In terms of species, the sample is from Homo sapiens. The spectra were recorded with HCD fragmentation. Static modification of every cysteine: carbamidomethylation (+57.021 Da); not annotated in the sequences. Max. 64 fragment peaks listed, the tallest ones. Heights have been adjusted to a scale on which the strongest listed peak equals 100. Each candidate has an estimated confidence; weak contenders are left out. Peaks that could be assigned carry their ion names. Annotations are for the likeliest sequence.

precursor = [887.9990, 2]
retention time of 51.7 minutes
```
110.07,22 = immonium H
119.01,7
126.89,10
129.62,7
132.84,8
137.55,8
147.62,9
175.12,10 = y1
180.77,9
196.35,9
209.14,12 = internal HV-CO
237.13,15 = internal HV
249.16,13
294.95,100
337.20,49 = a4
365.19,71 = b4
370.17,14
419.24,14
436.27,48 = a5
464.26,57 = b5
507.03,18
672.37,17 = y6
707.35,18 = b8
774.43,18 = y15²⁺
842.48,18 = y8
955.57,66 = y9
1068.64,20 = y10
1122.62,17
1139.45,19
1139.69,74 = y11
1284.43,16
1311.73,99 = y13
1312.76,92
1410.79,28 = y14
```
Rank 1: GGLHVGDAILAVNGVNLR 99%
Monoisotopic mass: 1773.9850 Da | Precursor error: -0.9 ppm | Bond coverage: 9 of 17 | Protein's organism: Homo sapiens | Precursor neutral mass: 1773.983 Da | Order not shown by the fragments: G1-L3, G6-D7, A11-V12, N13-L17